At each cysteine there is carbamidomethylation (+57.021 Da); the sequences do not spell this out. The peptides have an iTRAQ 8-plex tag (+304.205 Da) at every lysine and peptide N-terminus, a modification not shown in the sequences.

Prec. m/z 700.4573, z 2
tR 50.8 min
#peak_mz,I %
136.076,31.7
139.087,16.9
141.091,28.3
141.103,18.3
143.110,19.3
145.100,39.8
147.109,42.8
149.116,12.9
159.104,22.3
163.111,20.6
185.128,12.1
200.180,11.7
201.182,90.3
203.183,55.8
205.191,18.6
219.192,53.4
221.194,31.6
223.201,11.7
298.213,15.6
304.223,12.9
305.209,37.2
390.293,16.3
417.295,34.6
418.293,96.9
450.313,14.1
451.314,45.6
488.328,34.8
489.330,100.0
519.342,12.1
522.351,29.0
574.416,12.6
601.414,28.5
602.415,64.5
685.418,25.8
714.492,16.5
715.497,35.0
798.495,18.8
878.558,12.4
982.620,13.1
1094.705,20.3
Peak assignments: 451.314 [y1 +K]; 522.351 [y2 +A]; 685.418 [y3 +Y]; 798.495 [y4 +L]; 982.620 [y6 +AI]; 418.293 [b1 +L]; 489.330 [b2 +A]; 602.415 [b3 +I]; 715.497 [b4 +L]; 878.558 [b5 +Y]; 574.416 [a3]; 136.076 [immonium Y]; 305.209 [tag ion]
Top hit: LAILYAK
Assignment confidence: 0.65
Alternative assignments: LALLYAK (0.30)

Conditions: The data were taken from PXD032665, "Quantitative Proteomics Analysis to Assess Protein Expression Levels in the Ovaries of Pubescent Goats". This sample is of Capra hircus origin. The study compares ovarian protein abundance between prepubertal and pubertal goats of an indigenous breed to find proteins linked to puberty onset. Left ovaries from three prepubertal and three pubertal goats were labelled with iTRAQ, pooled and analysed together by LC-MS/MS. enzyme=trypsin. The measurements were made on Q Exactive HF.